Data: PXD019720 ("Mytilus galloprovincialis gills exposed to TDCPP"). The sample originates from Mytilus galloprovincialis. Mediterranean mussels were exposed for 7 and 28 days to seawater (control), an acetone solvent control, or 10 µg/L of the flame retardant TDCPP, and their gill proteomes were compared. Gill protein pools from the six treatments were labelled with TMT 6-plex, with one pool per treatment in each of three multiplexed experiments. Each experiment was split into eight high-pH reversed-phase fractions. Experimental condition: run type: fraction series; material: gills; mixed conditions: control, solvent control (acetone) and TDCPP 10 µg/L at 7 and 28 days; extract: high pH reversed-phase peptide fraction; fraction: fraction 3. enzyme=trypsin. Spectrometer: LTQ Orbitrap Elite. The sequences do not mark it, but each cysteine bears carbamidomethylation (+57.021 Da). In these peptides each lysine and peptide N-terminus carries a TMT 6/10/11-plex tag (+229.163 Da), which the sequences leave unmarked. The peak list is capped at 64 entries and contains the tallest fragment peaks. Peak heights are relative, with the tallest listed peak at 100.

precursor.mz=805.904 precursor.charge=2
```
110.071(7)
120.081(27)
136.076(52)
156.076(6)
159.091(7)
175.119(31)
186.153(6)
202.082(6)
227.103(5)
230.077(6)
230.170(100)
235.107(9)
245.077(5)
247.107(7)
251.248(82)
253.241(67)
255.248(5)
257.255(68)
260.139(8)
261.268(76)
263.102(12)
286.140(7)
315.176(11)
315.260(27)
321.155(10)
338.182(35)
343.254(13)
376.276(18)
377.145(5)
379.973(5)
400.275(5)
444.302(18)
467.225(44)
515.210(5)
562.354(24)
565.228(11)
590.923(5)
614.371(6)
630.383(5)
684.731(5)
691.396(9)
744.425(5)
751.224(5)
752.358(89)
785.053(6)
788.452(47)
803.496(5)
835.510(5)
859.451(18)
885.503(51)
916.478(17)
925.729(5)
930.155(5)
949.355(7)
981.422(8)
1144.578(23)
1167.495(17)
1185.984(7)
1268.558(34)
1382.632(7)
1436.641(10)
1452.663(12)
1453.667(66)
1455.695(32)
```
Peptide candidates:
  ITWNDGLDEYR: 0.99
Modified residues: only the fixed ones
Explained intensity: 43%
Bond coverage: 9 of 10
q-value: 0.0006
Neutral mass: 1609.793 Da
Stretches of unproven order: L7-D8
Fragment ions: {"136.08": "imm Y", "159.09": "imm W", "175.12": "y1", "230.17": "tag ion", "286.14": "internal DGL", "315.26": "a1", "321.16": "y2-NH3", "338.18": "y2", "343.25": "b1", "444.30": "b2", "467.23": "y3", "565.23": "y4-NH3", "630.38": "b3", "744.43": "b4", "752.36": "y6", "859.45": "b5", "916.48": "b6", "981.42": "y8", "1144.58": "b8", "1167.50": "y9", "1268.56": "y10"}